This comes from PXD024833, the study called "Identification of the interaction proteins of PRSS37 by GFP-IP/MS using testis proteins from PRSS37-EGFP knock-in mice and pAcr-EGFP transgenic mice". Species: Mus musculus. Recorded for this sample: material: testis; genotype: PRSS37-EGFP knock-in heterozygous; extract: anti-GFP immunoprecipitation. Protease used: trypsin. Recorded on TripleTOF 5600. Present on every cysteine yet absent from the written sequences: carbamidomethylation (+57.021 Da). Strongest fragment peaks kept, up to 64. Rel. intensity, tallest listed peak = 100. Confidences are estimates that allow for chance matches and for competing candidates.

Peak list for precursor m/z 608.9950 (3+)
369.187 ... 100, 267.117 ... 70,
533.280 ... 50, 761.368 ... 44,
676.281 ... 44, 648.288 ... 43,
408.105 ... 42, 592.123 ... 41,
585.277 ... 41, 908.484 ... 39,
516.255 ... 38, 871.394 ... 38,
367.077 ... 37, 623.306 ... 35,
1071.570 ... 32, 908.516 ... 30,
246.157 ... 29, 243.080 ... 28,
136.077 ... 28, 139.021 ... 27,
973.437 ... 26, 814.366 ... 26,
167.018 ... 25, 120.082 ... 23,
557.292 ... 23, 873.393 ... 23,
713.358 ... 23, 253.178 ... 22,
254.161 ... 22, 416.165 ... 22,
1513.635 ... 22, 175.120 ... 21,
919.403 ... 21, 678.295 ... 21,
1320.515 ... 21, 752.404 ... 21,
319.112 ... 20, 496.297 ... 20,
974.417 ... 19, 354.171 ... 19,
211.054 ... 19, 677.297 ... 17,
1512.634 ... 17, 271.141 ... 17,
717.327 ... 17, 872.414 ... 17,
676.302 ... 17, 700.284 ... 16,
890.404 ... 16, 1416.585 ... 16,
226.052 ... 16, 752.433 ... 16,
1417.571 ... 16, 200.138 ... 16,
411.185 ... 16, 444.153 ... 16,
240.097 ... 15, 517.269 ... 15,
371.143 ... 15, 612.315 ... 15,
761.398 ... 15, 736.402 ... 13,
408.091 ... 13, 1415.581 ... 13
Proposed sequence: QELGVNLYGVQQHLAR
Match probability: 90%
Modified residues: none
Chemical formula: C80H129N25O24
Monoisotopic mass: 1823.9642 Da
Share of listed intensity explained: 17%
Cleavages seen: 6 of 15
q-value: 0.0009
Taxon: Mus musculus
Peak assignments: 136.077 imm. Y | 175.120 y1+ | 240.097 b2-H2O+ | 246.157 y2+ | 354.171 b3-NH3+ | 411.185 b4-NH3+ | 496.297 y4+ | 623.306 b6-H2O+ | 736.402 b7-H2O+ | 752.404 y6+ | 908.516 y8+ | 1071.570 y9+